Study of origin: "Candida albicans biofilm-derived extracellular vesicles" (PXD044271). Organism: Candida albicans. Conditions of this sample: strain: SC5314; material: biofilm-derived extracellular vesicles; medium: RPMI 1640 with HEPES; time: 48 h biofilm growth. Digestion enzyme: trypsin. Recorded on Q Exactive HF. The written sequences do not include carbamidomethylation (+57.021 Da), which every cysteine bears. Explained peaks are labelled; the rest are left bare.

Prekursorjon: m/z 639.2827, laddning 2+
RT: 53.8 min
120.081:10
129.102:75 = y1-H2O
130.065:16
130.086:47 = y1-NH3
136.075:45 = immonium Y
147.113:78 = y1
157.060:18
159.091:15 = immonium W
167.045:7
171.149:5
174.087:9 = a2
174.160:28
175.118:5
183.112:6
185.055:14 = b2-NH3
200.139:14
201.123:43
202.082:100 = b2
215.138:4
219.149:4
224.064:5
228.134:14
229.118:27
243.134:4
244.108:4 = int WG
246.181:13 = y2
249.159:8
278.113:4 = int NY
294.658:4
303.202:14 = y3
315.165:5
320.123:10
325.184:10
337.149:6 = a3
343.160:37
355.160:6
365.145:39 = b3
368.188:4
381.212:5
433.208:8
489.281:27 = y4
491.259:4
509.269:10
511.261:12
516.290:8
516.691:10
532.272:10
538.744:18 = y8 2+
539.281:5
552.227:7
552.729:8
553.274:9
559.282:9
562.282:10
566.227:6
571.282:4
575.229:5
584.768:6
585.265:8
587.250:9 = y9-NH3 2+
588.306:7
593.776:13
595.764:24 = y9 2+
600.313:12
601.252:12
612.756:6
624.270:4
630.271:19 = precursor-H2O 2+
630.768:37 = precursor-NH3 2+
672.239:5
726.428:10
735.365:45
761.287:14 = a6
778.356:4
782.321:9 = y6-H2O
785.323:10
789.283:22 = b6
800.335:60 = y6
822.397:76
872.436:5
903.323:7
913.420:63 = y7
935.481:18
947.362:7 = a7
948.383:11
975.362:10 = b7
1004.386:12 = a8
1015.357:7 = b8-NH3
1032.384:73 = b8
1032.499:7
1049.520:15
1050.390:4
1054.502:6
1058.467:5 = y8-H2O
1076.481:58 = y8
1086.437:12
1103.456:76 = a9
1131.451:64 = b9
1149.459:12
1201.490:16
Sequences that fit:
  SNYLCEWGVK + a sodium ion in place of a proton (+21.982 Da) (site open)	90%
Protein: Secreted beta-glucosidase SUN41 (SUN41, Q59NP5)
Taxon: Candida albicans
Precursor neutral mass: 1276.551 Da